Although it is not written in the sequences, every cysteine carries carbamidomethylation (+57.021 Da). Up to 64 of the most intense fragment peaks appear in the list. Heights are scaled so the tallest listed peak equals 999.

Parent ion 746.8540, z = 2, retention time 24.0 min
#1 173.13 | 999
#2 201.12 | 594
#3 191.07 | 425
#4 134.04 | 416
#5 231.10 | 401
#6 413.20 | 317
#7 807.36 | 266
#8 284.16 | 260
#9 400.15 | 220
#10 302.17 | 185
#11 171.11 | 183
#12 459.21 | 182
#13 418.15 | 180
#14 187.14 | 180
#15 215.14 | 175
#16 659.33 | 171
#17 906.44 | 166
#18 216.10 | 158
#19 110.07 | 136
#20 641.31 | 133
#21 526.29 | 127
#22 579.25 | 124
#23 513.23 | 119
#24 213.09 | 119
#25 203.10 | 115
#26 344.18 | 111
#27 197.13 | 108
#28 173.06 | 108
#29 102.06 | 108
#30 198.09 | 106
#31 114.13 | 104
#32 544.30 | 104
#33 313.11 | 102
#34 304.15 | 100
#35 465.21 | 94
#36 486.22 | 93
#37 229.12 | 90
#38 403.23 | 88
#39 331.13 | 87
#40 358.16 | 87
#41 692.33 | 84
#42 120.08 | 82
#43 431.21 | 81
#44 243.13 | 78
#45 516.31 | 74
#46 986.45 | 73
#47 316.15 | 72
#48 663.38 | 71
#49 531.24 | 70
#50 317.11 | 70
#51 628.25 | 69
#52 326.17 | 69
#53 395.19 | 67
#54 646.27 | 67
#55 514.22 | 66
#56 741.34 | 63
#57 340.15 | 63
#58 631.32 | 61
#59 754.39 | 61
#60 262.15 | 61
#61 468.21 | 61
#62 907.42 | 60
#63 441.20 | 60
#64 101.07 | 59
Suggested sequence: SLTELDLSDNTLGD
Confidence: 99%
Close rivals: none close
PTMs: none; Calculated monoisotopic mass: 1491.6940 Da; Mass error: -0.4 ppm; Matched intensity: 74%; Organism: Mus musculus; Measured neutral mass: 1491.693 Da; Cleavage: one end was not made by the enzyme
Identified fragments: 173.13 [a2], 201.12 [b2], 191.07 [y2], 134.04 [y1], 231.10 [internal TE], 413.20 [b4-H2O], 284.16 [b3-H2O], 302.17 [b3], 171.11 [internal LG], 459.21 [internal TELD], 418.15 [internal SDNT], 187.14 [internal LT-CO], 215.14 [internal LT], 659.33 [b6], 216.10 [internal NT], 641.31 [b6-H2O], 526.29 [b5-H2O], 213.09 [internal TE-H2O], 203.10 [internal TE-CO], 344.18 [internal LTE], 197.13 [internal LT-H2O], 173.06 [y2-H2O], 102.06 [imm. E], 198.09 [internal NT-H2O], 544.30 [b5], 313.11 [internal DNT-H2O], 304.15 [y3], 229.12 [internal LD], 331.13 [internal DNT], 358.16 [internal ELD], 431.21 [b4], 243.13 [internal EL], 316.15 [internal DLS], 317.11 [internal SDN], 326.17 [internal LTE-H2O], 340.15 [internal ELD-H2O], 631.32 [a6], 754.39 [b7-H2O]

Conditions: Sample organism: Mus musculus. Enzyme used for proteolysis: trypsin. Instrument and fragmentation method: Q Exactive HF, HCD.